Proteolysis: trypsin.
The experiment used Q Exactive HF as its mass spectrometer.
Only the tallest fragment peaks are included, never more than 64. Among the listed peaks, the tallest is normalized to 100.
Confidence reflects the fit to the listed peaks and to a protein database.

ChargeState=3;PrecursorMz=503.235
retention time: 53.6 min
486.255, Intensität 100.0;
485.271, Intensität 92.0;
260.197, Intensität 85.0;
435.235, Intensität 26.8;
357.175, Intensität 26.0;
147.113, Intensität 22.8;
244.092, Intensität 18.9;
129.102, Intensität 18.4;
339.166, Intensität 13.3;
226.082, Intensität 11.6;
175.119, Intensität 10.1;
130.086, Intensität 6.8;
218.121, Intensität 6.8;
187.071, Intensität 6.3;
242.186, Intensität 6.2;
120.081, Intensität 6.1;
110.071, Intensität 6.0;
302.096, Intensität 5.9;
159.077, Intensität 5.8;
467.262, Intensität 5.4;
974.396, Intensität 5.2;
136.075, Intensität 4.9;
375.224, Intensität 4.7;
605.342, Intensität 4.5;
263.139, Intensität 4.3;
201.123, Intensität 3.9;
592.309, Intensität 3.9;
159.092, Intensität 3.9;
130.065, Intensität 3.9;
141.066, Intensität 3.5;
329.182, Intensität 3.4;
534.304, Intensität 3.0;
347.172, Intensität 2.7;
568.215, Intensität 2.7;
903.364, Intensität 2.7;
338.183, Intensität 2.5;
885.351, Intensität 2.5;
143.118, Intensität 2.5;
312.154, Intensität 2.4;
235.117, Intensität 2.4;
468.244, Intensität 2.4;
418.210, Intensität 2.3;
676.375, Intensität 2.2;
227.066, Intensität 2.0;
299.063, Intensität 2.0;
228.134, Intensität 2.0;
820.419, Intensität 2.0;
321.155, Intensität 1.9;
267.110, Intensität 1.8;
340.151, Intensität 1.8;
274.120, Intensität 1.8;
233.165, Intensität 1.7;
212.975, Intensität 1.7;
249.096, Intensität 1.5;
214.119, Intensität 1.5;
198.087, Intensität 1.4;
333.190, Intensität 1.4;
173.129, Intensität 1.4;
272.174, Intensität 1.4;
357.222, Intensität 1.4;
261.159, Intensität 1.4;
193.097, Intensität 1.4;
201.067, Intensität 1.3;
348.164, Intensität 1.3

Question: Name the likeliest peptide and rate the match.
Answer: DWEHYTAAVPYR, 0.99

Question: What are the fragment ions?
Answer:
y3 435.235
y1 175.119
y3++ 218.121
immonium H 110.071
b8 974.396
immonium Y 136.075
y5 605.342
immonium W 159.092
y4 534.304
b4 568.215
b7 903.364
y2 338.183
b7-H2O 885.351
y3-NH3 418.210
y6 676.375
y2-NH3 321.155
a2 274.120

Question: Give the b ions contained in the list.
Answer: b4, b7 and b8.

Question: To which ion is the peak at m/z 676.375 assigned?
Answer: The ion y6 gives the peak at m/z 676.375; it corresponds to the last 6 residues (AAVPYR), charge 1+.